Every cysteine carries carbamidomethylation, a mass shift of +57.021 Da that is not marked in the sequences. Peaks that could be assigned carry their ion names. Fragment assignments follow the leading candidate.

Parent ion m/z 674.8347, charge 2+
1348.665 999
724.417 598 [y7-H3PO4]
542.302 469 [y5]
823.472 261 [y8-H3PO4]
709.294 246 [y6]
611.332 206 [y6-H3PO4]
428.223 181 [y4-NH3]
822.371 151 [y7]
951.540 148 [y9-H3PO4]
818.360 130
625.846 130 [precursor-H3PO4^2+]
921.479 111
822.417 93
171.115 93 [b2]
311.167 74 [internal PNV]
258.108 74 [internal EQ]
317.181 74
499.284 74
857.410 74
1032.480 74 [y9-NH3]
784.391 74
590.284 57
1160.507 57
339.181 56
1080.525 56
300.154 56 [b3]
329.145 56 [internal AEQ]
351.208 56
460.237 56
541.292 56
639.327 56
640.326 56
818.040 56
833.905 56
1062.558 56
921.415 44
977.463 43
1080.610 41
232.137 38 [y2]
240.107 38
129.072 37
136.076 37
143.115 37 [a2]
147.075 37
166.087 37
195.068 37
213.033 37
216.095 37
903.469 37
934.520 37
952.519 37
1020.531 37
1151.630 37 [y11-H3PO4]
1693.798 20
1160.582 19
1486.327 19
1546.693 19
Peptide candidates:
1. VAEQVLS(+79.97)PNVGR, very strong, 99%
Explained intensity: 50%

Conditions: Conditions of this sample: organism: Physcomitrella patens. The proteins had been digested by trypsin. The instrument in this experiment was TripleTOF 5600.